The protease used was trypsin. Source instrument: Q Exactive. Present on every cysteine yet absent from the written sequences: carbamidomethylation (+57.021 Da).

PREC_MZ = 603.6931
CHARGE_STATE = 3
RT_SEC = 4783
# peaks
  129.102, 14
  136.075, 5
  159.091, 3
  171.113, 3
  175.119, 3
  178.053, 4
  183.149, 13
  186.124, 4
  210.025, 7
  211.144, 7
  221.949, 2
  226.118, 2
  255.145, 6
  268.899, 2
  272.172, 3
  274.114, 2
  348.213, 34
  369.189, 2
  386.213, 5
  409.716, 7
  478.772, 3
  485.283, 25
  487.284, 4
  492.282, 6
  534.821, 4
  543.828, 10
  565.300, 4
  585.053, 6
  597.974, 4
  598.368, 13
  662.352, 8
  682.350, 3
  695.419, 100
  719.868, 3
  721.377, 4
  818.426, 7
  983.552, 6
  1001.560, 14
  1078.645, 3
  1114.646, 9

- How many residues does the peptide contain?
  A total of 17 residues.

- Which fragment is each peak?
  y1 +R = 175.12, y2 +P = 272.17, y3 +N = 386.21, y4 +V = 485.28, y5 +I = 598.37, y6 +P = 695.42, y6²⁺ = 348.21, b2 +LG = 171.11, b10 = 1001.56, b11 +I = 1114.65, y2-NH3 = 255.15, y3-NH3 = 369.19, b10-H2O = 983.55, b10-H2O²⁺ = 492.28, IP-CO internal = 183.15, GK internal = 186.12, IP internal = 211.14

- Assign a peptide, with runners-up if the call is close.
  - LGKTTKDLGSIPIVNPR: 99%

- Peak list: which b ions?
  b2, b10 and b11.